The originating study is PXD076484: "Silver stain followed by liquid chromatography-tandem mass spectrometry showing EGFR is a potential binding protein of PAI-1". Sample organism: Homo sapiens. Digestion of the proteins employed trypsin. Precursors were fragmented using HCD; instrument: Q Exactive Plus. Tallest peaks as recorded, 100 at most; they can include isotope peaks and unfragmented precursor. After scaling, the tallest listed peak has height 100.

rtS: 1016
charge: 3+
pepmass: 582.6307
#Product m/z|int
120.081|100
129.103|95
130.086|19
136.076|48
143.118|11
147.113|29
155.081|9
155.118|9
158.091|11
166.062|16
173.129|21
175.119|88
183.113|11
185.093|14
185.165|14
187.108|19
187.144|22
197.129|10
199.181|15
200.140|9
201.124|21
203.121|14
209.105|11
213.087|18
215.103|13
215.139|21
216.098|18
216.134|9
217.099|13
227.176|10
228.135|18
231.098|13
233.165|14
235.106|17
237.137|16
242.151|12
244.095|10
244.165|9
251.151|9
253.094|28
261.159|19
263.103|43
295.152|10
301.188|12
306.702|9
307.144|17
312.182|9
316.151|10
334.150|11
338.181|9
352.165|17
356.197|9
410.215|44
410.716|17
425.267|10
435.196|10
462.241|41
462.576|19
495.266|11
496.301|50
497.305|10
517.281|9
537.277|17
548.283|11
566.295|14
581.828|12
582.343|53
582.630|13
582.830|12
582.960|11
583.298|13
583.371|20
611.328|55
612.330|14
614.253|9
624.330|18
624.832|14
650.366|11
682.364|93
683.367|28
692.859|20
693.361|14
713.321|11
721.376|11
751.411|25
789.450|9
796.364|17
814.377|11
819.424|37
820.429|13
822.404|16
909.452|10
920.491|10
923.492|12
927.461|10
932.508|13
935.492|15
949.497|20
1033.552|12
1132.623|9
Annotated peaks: y1 = 175.119, y2 = 312.182, y3 = 425.267, y4 = 496.301, y5 = 611.328, y6 = 682.364, y7 = 819.424, y7^2 = 410.215, y8 = 932.508, y9 = 1033.552, y9^2 = 517.281, y10 = 1132.623, y11^2 = 624.330, y12^2 = 692.859, y12^3 = 462.241, y13^3 = 495.266, b2 = 263.103, b5 = 614.253, b6 = 713.321, b7 = 814.377, b8 = 927.461, y1-17 = 158.091, y2-17 = 295.152, b7-18 = 796.364, b8-18 = 909.452, a2 = 235.106, p^3 = 582.630, int. DVT = 316.151, int. DVH = 352.165, imm F = 120.081, y7^2 13C = 410.716, y12^3 13C = 462.576, y4 13C = 497.305, p^3 13C = 582.960, p^3 13C2 = 583.298, y5 13C = 612.330, y11^2 13C = 624.832, y6 13C = 683.367, y12^2 13C = 693.361, y7 13C = 820.429
Leading candidate: FDVHDVTLHADAIHR [near certain, 99%]
Elemental formula: C77H116N24O23; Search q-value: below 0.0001; Protein match: Elongation factor 2 (EEF2, P13639); Position in protein: 702-716; Observed mass: 1744.870 Da; Stretches of unproven order: F1-D2